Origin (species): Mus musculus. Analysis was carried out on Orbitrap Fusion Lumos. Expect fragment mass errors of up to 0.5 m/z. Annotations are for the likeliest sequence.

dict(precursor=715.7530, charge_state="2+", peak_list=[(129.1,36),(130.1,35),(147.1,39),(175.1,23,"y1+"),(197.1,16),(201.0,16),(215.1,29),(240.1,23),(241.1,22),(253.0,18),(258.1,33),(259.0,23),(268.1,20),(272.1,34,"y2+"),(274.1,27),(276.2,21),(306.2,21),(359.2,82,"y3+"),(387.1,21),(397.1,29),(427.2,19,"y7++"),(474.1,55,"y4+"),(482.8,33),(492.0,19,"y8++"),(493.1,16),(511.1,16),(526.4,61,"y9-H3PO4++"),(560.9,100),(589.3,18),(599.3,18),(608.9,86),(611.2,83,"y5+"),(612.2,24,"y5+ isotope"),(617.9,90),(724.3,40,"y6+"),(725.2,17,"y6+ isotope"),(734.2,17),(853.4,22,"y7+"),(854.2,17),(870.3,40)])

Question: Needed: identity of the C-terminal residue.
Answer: It is arginine (R).

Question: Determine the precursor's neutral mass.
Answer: From (m/z − 1.00728) × 2 we get 1429.491 Da.

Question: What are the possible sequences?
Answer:
1) GGS(ph)S(ph)EELHDSPR (0.99)

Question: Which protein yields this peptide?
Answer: Hepatoma-derived growth factor-related protein 2 (Hdgfl2, Q3UMU9), residues 626 to 637.

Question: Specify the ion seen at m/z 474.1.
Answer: The ion y4+ gives the peak at m/z 474.1; it corresponds to the last 4 residues (DSPR), charge 1+.

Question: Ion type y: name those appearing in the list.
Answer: y1, y2, y3, y4, y5, y6, y7 and y8.